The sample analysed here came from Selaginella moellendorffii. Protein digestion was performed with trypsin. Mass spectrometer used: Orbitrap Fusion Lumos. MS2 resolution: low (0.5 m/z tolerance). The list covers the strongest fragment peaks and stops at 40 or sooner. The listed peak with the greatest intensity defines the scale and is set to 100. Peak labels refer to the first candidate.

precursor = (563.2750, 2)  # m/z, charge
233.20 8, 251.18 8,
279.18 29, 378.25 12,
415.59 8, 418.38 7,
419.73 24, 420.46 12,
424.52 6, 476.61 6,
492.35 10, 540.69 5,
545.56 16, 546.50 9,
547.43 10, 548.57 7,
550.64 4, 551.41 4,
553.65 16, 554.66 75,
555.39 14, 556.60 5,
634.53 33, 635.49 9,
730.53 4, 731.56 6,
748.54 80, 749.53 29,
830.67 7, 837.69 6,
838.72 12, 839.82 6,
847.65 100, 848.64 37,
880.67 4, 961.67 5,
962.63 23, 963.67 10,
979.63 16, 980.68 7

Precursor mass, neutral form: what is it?
The m/z less the proton mass (1.00728), all multiplied by 2, is 1124.535 Da.

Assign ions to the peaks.
418.38 y4
547.43 y5
634.53 y6
748.54 y7
847.65 y8
424.52 y8^2
962.63 y9
279.18 b2
378.25 b3
492.35 b4
880.67 b8
979.63 b9
730.53 y7-H2O
731.56 y7-NH3
830.67 y8-NH3
961.67 b9-H2O
251.18 a2
554.66 precursor-H2O^2
635.49 y6 M+1
749.53 y7 M+1
848.64 y8 M+1
963.67 y9 M+1
980.68 b9 M+1

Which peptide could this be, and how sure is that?
YDVNSETAVK (high)

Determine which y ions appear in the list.
y4, y5, y6, y7, y8 and y9.

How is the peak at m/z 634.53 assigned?
The m/z 634.53 peak is y6, meaning the last 6 residues (SETAVK), charge 1+.

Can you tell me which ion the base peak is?
What appears at m/z 847.65 is y8, namely the last 8 residues (VNSETAVK), charge 1+.